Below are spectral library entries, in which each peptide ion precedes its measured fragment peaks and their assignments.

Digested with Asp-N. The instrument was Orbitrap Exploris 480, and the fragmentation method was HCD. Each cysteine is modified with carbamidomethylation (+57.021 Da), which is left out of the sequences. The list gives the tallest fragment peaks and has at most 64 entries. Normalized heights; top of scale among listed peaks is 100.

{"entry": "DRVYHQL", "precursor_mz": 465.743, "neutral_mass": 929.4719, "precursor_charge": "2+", "peak_list": {"120.081": 2, "129.066": 2, "129.102": 2, "130.050": 2, "132.102": [7, "y1"], "136.076": [4, "Y immonium"], "147.077": 6, "155.092": 2, "197.128": 13, "225.123": 2, "242.150": [38, "y2-H2O"], "243.134": [28, "y2-NH3"], "255.109": [10, "b2-NH3"], "260.160": [7, "y2"], "264.656": 2, "266.125": [3, "int(HQ)"], "272.136": [8, "b2"], "273.135": [2, "int(YH-CO)"], "278.654": 2, "287.167": 4, "301.130": [2, "int(YH)"], "311.171": 1, "314.172": 2, "322.169": 42, "336.167": [27, "b5 2+"], "342.682": 4, "343.209": [4, "a3"], "344.680": 44, "351.688": 3, "354.177": [3, "b3-NH3"], "362.183": 6, "370.220": 2, "371.203": [5, "b3"], "377.685": 2, "386.198": 12, "391.200": 1, "391.245": 1, "391.682": [3, "b6-NH3 2+"], "397.219": [4, "y3"], "399.717": [12, "y6-NH3 2+"], "400.195": [30, "b6 2+"], "408.229": [5, "y6 2+"], "409.201": 23, "419.240": [4, "int(RVY)"], "434.228": 4, "448.717": 4, "457.230": [44, "p-NH3 2+"], "506.272": [15, "a4"], "517.241": [2, "b4-NH3"], "528.302": 4, "534.267": [51, "b4"], "543.257": [2, "y4-NH3"], "556.300": [7, "int(RVYH)"], "626.307": 3, "627.339": 4, "642.325": [2, "y5-NH3"], "643.332": [37, "a5"], "653.317": [2, "b5-H2O"], "654.299": [3, "b5-NH3"], "671.327": [100, "b5"], "689.344": 1, "799.384": [2, "b6"], "800.375": 2, "817.395": 4}}
Confidence in the match: 99%

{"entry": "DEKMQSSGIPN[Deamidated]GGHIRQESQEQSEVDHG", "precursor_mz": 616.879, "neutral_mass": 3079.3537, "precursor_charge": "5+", "peak_list": {"129.103": 15, "143.118": 11, "147.077": 5, "181.062": 5, "213.087": [7, "int(PN[Deamidated])"], "213.098": [32, "y2"], "217.082": [18, "a2"], "229.155": 5, "245.077": [6, "b2"], "328.126": [19, "y3"], "393.195": 5, "396.525": 6, "423.177": [6, "b8-H2O 2+"], "427.194": [14, "y4"], "445.541": 8, "495.740": 9, "504.214": [8, "b4"], "513.972": 9, "530.253": 6, "539.257": 11, "547.771": 6, "556.235": [11, "y5"], "575.557": 11, "575.807": 5, "594.283": 8, "603.286": 19, "619.285": 13, "625.949": 5, "631.623": [11, "y17 3+"], "632.283": 8, "643.270": [34, "y6"], "658.288": 5, "659.295": 6, "664.295": 5, "667.810": 23, "669.963": [13, "y18 3+"], "676.327": 6, "677.311": 8, "690.971": 5, "696.311": 29, "702.316": [100, "y19 3+"], "713.397": 8, "724.055": 5, "724.393": 8, "731.839": 8, "754.308": [9, "y7-NH3"], "764.839": [10, "y13 2+"], "771.328": [10, "y7"], "821.380": [7, "y14 2+"], "828.327": 6, "839.878": 8, "845.337": 11, "863.358": [35, "b8"], "889.911": [7, "y15 2+"], "900.373": [8, "y8"], "937.923": [7, "y17-H2O 2+"], "938.420": [11, "y17-NH3 2+"], "946.925": [37, "y17 2+"], "976.440": [7, "b9"], "995.443": [8, "y18-H2O 2+"], "995.927": [9, "y18-NH3 2+"], "1004.442": [28, "y18 2+"], "1052.968": [12, "y19 2+"], "1053.471": [17, "y19 2+ 13C"]}}
Confidence in the match: 98%